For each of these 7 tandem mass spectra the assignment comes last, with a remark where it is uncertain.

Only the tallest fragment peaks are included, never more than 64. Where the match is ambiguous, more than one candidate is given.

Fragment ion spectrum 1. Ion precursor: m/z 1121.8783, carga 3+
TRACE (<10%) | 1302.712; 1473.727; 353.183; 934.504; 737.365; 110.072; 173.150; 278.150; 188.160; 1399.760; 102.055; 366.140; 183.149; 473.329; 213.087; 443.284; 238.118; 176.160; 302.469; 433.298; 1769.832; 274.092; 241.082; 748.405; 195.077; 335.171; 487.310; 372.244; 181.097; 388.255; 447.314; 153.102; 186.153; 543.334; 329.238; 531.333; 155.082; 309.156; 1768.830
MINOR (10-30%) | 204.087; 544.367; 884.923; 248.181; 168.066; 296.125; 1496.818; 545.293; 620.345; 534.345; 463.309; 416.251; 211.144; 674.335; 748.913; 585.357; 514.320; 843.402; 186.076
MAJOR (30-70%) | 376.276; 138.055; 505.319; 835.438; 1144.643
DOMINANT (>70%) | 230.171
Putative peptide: (tmt)-WEETRTPESQPDT(ph)PPGTPLVSQDEK(tmt) picked at isotope +1
Match confidence: 99%
Elemental formula: C137[13C]8H227N34[15N]2O53P
Ion assignments: immonium E = 102.055, tag ion = 230.171, int PPGT = 353.183, y1 = 376.276, a1 = 388.255, b1 = 416.251, y2-H2O = 487.310, y2 = 505.319, b2 = 545.293, y3 = 620.345, b3 = 674.335, b10 2+ = 737.365, y4 = 748.405, y12 2+ = 748.913, y5 = 835.438, b12 2+ = 843.402, b13-H3PO4 2+ = 884.923, y6 = 934.504, y8 = 1144.643, y10 = 1302.712, y11 = 1399.760, b10 = 1473.727, y12 = 1496.818, b13-H3PO4 = 1768.830, b13-H3PO4 iso1 = 1769.832

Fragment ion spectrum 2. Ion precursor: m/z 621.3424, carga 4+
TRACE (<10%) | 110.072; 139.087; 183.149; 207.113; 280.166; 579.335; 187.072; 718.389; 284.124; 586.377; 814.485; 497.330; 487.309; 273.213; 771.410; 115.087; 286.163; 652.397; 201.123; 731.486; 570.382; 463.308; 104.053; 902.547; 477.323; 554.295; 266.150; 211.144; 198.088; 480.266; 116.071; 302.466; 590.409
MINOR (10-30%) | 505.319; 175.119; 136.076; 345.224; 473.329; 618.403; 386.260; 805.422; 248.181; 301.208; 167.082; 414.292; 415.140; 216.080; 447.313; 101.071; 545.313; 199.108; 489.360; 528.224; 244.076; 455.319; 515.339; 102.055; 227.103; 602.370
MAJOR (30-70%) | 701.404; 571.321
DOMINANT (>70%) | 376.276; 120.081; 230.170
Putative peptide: unknown

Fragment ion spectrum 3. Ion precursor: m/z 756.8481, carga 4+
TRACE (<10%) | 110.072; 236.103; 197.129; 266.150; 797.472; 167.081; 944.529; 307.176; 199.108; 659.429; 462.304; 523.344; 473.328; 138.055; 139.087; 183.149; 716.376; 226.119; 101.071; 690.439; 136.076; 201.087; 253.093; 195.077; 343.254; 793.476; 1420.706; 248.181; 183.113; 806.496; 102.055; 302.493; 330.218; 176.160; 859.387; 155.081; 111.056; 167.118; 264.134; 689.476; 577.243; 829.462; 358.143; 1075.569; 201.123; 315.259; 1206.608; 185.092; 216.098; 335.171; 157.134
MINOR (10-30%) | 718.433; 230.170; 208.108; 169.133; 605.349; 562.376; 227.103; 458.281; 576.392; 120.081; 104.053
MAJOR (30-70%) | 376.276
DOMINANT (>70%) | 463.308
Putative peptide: (tmt)-LDFLPEMMVDHC(cam)SLNS(ph)S(ph)PVSK(tmt)
Match confidence: 60%
Not ruled out: (tmt)-LDFLPEMMVDHC(cam)S(ph)LNSS(ph)PVSK(tmt), probability 30%; (tmt)-LDFLPEMMVDHC(cam)S(ph)LNS(ph)SPVSK(tmt), probability 10%
Localization is not certain.
Ion assignments, taking the likeliest candidate: immonium E = 102.055, immonium M = 104.053, immonium H = 110.072, immonium F = 120.081, int PV-CO = 169.133, int SL-H2O = 183.113, int PV = 197.129, int PE-CO = 199.108, int SL = 201.123, int PE = 227.103, tag ion = 230.170, int DH = 253.093, a1 = 315.259, y4 2+ = 330.218, b1 = 343.254, int PEM = 358.143, y1 = 376.276, b2 = 458.281, y2 = 463.308, y3 = 562.376, b3 = 605.349, y4 = 659.429, a4 = 690.439, b4 = 718.433, b5-H2O = 797.472, b6 = 944.529, b7 = 1075.569, b8 = 1206.608, b10 = 1420.706

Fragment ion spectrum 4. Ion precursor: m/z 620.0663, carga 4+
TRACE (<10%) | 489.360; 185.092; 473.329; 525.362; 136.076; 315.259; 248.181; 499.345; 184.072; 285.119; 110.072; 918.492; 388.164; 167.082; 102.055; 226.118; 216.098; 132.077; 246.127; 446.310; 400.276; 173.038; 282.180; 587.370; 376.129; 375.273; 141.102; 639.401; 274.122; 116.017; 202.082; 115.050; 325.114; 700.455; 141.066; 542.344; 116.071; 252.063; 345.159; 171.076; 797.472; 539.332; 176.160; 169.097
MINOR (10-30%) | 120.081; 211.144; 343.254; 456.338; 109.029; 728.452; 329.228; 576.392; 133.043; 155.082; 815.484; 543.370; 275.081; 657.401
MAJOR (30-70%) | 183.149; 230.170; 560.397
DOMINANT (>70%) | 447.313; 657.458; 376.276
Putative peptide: no confident match

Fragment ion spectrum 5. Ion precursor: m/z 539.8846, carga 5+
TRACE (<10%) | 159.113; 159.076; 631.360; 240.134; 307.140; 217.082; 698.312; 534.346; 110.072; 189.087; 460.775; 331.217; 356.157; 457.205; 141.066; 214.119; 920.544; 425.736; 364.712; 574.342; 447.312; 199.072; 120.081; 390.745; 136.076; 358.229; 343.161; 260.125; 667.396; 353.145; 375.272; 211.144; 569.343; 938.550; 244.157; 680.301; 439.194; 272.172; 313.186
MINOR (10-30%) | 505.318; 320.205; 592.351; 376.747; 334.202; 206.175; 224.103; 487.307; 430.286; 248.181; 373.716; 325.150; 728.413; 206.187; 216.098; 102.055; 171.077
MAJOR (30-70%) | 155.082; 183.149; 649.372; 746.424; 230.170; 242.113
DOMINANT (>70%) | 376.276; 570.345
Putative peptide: (tmt)-TVGT(ph)PIASVPGSTNTGTVPGSEK(tmt)
Match confidence: 98%
Elemental formula: C107[13C]8H194N27[15N]2O42P
Ion assignments: immonium E = 102.055, int AS-H2O = 141.066, int PG = 155.082, int AS = 159.076, int ST-H2O = 171.077, int PI-CO = 183.149, int ST = 189.087, int SE-H2O = 199.072, int PI = 211.144, int TN = 216.098, int SE = 217.082, int PGS-H2O = 224.103, tag ion = 230.170, int PGS = 242.113, y2-H2O 2+ = 244.157, int TGT = 260.125, b1 = 331.217, int PGST = 343.161, y5-H2O 2+ = 364.712, y5 2+ = 373.716, y1 = 376.276, b2 = 430.286, int PGSTN = 457.205, b3 = 487.307, y2 = 505.318, b4-H3PO4 = 570.345, y3-H2O = 574.342, y3 = 592.351, y4-H2O = 631.360, y4 = 649.372, b5-H3PO4 = 667.396, y5-H2O = 728.413, y5 = 746.424, b8-H3PO4 = 938.550

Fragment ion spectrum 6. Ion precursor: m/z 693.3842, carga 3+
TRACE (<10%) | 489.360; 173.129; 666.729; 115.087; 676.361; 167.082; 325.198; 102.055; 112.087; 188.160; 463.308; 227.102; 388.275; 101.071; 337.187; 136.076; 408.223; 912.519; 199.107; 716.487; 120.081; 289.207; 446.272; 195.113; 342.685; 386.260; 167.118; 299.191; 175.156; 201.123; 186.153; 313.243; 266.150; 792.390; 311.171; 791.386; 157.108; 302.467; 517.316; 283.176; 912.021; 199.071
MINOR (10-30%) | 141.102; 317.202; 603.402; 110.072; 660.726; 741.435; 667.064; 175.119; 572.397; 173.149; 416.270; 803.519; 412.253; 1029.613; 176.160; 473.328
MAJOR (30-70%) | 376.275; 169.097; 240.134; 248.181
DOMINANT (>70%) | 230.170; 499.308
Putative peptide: (tmt)-SVT(ph)PARQPESINLK(tmt)
Match confidence: 99%
Elemental formula: C82[13C]8H155N22[15N]2O29P
Ion assignments: immonium Q = 101.071, immonium E = 102.055, immonium R-NH3 = 112.087, tag ion = 230.170, a1 = 289.207, b1 = 317.202, int PAR = 325.198, y1 = 376.275, a2 = 388.275, b6-H3PO4 2+ = 412.253, b2 = 416.270, y2 = 489.360, b3-H3PO4 = 499.308, y3 = 603.402, p-H3PO4 3+ = 660.726, y4 = 716.487, y11 2+ = 741.435, y5 = 803.519, y7 = 1029.613

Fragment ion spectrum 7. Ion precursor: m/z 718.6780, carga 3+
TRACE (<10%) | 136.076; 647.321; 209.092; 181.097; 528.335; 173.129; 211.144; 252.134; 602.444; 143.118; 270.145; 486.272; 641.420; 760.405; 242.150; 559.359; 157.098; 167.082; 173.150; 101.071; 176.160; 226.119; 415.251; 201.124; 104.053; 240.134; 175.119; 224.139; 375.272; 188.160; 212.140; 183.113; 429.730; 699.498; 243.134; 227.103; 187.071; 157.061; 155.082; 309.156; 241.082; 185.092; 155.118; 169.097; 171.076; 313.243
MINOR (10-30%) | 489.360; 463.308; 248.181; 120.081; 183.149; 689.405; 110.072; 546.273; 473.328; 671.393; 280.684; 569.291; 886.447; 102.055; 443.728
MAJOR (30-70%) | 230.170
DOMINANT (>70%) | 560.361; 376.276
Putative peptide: no peptide assigned

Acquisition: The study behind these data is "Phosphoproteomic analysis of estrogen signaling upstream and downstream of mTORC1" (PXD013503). organism=Homo sapiens. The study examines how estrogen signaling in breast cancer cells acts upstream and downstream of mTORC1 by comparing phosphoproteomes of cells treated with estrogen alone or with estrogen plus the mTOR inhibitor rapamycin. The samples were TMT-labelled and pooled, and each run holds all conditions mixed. Instrument of acquisition: Q Exactive.